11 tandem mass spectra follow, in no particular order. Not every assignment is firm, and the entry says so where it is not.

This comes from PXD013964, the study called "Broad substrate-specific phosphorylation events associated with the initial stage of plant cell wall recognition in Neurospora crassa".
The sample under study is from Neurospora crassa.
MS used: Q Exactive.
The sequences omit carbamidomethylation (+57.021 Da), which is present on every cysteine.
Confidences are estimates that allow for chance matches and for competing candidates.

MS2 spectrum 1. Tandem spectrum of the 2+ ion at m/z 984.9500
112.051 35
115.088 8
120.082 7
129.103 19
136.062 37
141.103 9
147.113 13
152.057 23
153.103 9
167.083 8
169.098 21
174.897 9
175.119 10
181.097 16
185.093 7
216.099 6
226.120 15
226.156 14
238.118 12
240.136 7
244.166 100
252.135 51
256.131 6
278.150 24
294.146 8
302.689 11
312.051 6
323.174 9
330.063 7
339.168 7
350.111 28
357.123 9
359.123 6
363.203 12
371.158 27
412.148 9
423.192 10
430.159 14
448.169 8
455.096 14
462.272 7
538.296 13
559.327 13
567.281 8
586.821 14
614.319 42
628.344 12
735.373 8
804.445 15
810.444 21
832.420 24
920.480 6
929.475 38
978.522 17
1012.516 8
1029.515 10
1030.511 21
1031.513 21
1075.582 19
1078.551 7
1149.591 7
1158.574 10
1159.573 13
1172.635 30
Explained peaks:
* 147.11 = y1 +K
* 244.17 = y2 +P
* 614.32 = y6
* 810.44 = y8 +PV
* 978.52 = y10 +PA
* 1075.58 = y11 +P
* 538.30 = y11 2+
* 1172.64 = y12 +P
* 586.82 = y12 2+
* 448.17 = b5
* 129.10 = y1-H2O
* 226.16 = y2-H2O
* 628.34 = y13-H3PO4 2+
* 359.12 = b4-H2O
* 430.16 = b5-H2O
* 238.12 = int SAP-H2O
* 240.14 = int APA
* 256.13 = int SAP
* 350.11 = int PAT[Phospho]
* 363.20 = int PPPA
* 371.16 = int PSAD
* 462.27 = int PPAPV
* 559.33 = int PPPAPV
* 567.28 = int PVPSAD
Suggested sequence: SDSSAPAT[Phospho]PPPAPVPSADPK
ID confidence: 95%
Formula: C82H130N21O33P; Share of listed intensity explained: 45%; Backbone bonds with an ion: 8 of 19

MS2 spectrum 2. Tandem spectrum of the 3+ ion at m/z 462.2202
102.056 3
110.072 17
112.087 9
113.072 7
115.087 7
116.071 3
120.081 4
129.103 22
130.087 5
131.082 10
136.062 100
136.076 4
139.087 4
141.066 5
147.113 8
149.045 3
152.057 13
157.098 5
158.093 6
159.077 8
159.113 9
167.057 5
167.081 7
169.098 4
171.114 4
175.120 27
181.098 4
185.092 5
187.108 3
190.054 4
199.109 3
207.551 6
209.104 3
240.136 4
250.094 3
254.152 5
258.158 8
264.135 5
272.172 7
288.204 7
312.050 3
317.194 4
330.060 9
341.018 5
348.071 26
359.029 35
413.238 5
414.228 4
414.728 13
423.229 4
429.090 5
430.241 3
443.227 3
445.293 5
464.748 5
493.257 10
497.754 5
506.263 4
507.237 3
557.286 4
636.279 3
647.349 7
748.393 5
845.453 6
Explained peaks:
* 147.11 = y1 +K
* 445.29 = y4 +AAR
* 647.35 = y6 +SD
* 748.39 = y7 +T
* 845.45 = y8 +P
* 423.23 = y8 2+
* 159.08 = b2 +AS
* 129.10 = y1-H2O
* 130.09 = y1-NH3
* 414.23 = y8-H2O 2+
* 464.75 = y9-H3PO4 2+
* 141.07 = b2-H2O
* 240.14 = b3-H2O
* 131.08 = a2
* 112.09 = Imm-R-NH3
Suggested sequence: ASVTT[Phospho]PTSDAARK
ID confidence: 90%
Formula: C53H94N17O24P; Share of listed intensity explained: 20%; Backbone bonds with an ion: 6 of 12

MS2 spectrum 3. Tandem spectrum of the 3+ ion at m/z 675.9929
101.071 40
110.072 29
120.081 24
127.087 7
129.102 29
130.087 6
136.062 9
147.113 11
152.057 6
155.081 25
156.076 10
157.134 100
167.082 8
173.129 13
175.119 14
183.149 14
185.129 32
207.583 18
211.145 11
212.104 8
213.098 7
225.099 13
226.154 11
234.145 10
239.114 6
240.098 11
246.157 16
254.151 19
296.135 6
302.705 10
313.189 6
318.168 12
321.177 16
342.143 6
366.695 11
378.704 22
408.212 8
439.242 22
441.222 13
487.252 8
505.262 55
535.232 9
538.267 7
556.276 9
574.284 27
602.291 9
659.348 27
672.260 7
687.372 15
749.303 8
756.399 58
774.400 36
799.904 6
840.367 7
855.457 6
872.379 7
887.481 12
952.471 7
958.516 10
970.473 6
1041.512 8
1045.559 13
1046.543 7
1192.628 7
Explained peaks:
* 147.11 = y1 +K
* 234.15 = y2 +S
* 321.18 = y3 +S
* 408.21 = y4 +S
* 505.26 = y5 +P
* 672.26 = y6 +S[Phospho]
* 872.38 = y8 +SI
* 185.13 = b2 +AL
* 313.19 = b3 +Q
* 970.47 = b9
* 1041.51 = b10 +A
* 129.10 = y1-H2O
* 130.09 = y1-NH3
* 487.25 = y5-H2O
* 574.28 = y6-H3PO4
* 687.37 = y7-H3PO4
* 774.40 = y8-H3PO4
* 887.48 = y9-H3PO4
* 958.52 = y10-H3PO4
* 1045.56 = y11-H3PO4
* 1192.63 = y12-H3PO4
* 952.47 = b9-H2O
* 157.13 = a2
* 225.10 = int SH
* 296.14 = int ASH
* 101.07 = Imm-Q
* 110.07 = Imm-H
* 120.08 = Imm-F
Suggested sequence: ALQQASHFSALSIS[Phospho]PSSSK
ID confidence: 99%
Formula: C84H137N24O32P; Share of listed intensity explained: 54%; Backbone bonds with an ion: 11 of 18

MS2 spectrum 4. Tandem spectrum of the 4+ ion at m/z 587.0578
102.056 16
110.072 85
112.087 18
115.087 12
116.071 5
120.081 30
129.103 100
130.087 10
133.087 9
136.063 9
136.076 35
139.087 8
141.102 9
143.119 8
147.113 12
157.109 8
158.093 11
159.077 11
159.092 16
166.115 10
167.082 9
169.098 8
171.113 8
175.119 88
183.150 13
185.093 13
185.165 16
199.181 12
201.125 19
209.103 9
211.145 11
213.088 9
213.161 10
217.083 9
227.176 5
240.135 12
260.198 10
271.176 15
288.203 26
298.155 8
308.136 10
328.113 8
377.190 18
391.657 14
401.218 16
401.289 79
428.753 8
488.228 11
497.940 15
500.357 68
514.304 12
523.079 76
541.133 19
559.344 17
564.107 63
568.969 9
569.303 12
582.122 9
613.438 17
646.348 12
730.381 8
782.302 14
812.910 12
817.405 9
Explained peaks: nothing assigned
Suggested sequence: no peptide assigned

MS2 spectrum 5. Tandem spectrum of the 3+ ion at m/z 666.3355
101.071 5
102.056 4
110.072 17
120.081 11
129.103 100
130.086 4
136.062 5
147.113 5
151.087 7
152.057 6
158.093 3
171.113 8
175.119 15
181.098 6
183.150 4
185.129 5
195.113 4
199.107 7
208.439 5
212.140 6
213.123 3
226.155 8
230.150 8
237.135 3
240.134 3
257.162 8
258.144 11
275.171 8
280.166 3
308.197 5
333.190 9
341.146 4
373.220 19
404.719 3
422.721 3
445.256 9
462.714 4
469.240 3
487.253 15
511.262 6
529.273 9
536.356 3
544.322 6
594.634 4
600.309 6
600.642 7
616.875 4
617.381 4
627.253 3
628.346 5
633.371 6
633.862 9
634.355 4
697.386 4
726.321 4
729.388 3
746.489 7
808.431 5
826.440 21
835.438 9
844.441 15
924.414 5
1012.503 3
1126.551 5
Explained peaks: nothing assigned
Suggested sequence: no reliable match

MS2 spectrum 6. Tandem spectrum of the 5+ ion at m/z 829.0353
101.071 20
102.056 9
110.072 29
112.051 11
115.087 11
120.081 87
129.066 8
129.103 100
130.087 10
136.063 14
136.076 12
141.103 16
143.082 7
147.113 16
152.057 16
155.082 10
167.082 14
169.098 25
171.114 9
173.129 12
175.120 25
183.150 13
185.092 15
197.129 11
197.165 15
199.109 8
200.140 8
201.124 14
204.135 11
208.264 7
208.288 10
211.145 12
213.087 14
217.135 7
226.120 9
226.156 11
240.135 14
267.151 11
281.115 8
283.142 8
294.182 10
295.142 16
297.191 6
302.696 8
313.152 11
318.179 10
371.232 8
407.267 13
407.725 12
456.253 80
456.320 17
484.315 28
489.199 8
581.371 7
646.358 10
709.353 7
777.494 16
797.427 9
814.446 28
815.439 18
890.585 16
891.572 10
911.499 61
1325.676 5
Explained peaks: nothing assigned
Suggested sequence: unknown

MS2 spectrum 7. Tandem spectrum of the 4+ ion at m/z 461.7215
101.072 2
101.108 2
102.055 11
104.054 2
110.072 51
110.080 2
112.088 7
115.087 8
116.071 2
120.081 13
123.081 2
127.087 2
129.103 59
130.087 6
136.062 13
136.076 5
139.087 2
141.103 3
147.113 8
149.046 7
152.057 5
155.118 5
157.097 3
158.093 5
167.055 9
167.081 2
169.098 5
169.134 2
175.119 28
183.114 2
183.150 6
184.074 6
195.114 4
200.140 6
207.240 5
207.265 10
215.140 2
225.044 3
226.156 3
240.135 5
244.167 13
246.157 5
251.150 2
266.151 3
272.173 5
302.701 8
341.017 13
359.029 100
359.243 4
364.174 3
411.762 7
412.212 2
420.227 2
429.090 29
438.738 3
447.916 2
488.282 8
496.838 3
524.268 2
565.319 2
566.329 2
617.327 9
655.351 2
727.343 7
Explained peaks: nothing assigned
Suggested sequence: none found

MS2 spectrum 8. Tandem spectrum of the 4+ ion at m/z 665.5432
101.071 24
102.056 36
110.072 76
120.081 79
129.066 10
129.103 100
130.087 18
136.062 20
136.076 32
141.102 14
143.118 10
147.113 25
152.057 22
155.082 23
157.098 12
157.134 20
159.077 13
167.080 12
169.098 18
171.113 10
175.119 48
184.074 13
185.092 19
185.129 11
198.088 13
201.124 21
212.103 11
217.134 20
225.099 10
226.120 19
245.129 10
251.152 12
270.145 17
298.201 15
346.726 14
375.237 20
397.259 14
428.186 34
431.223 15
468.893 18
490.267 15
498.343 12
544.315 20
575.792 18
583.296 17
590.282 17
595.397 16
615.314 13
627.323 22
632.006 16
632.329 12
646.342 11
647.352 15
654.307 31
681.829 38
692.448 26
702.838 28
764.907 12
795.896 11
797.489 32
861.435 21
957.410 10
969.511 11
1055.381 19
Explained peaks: nothing assigned
Suggested sequence: no reliable match

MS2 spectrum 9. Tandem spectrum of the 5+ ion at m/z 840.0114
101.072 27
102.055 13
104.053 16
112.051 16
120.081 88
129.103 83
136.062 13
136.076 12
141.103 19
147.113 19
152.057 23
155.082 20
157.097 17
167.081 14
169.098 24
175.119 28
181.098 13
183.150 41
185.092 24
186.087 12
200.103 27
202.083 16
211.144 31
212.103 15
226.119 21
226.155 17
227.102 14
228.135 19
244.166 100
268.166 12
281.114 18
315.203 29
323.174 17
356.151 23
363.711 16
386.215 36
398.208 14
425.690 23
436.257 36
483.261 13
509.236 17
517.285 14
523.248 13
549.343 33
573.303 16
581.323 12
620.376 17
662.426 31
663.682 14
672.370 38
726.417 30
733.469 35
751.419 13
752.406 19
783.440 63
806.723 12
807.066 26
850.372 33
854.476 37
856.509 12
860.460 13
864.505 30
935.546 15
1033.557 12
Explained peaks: nothing assigned
Suggested sequence: no reliable match

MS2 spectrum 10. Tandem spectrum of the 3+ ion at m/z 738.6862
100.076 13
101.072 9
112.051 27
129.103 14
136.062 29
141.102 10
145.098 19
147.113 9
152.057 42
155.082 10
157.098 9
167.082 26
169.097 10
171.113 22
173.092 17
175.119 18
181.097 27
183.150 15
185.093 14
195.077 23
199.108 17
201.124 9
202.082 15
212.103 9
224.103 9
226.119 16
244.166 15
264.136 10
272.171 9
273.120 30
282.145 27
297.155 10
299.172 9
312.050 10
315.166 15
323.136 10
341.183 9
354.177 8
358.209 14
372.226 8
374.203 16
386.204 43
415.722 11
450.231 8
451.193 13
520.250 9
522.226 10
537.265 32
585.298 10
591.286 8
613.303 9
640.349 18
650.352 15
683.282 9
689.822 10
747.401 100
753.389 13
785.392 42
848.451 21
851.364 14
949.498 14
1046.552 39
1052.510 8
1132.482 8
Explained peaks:
* 175.12 = y1 +R
* 450.23 = y4 +STS
* 537.27 = y5 +S
* 650.35 = y6 +L
* 747.40 = y7 +P
* 374.20 = y7 2+
* 848.45 = y8 +T
* 949.50 = y9 +T
* 1046.55 = y10 +P
* 173.09 = b2 +AT
* 415.72 = y8-H2O 2+
* 155.08 = b2-H2O
* 785.39 = b8-H3PO4
* 145.10 = a2
* 273.12 = int NTG
* 585.30 = int PSTPTT
Suggested sequence: ATNTGRTT[Phospho]PSTPTTPLSSTSR
ID confidence: 55%
Lower-ranked matches: ATNTGRTTPST[Phospho]PTTPLSSTSR 10%; ATNTGRT[Phospho]TPSTPTTPLSSTSR 10%; ATNTGRTTPS[Phospho]TPTTPLSSTSR 10%

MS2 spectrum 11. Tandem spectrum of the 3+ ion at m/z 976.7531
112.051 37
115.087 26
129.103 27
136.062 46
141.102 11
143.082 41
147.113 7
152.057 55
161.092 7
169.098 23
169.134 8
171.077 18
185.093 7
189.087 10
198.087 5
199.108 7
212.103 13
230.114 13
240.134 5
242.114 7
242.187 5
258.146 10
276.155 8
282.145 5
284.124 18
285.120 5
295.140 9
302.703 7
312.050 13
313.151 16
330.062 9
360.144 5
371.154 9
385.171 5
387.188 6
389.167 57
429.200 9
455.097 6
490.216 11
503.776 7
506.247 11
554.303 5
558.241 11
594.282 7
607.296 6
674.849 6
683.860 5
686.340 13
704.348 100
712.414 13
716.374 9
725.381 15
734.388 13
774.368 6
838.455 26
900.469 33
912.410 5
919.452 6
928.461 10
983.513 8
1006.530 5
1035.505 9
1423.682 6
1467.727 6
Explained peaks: nothing assigned
Suggested sequence: unassigned